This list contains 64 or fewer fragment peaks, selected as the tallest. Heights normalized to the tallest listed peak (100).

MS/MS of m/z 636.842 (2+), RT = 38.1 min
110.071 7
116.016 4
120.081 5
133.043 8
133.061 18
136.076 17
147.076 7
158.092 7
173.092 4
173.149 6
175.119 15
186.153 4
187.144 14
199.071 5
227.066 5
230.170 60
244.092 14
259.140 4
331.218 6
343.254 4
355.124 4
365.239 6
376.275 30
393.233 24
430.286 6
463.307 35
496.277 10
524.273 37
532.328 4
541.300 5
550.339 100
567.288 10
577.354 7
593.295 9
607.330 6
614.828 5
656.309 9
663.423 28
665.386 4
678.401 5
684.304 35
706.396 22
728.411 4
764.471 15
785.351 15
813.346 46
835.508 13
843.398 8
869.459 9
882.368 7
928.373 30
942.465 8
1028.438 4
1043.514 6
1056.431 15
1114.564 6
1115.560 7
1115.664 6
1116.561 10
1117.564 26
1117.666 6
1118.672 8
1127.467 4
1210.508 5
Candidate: [+229.1629]-TVFEYQTR
Probability correct: 90%
Other contenders: -
PTMs: a TMT 6/10/11-plex tag on the N-terminus | Chemical formula: C55[13C]4H90N13[15N]O17 | Calculated mass: 1271.6713 Da | Bond coverage: 6 of 7 | Taxon: Mus musculus | Neutral mass: 1271.669 Da | Order taken from the database: Q6-T7
Assigned peaks: 230.170 -> whole tag, 706.396 -> b4, 136.076 -> imm Y, 175.119 -> y1, 567.288 -> y4, 869.459 -> b5, 843.398 -> y6, 942.465 -> y7, 577.354 -> b3, 158.092 -> y1-NH3, 430.286 -> b2, 331.218 -> b1, 120.081 -> imm F, 678.401 -> a4, 259.140 -> y2-NH3

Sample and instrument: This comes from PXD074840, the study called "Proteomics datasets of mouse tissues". The sample originates from Mus musculus. Sample details: strain: C57BL/6N; sex: male and female mixed in TMT set. Proteolytic enzyme: trypsin. How were the spectra acquired? On Orbitrap Exploris 240, using HCD.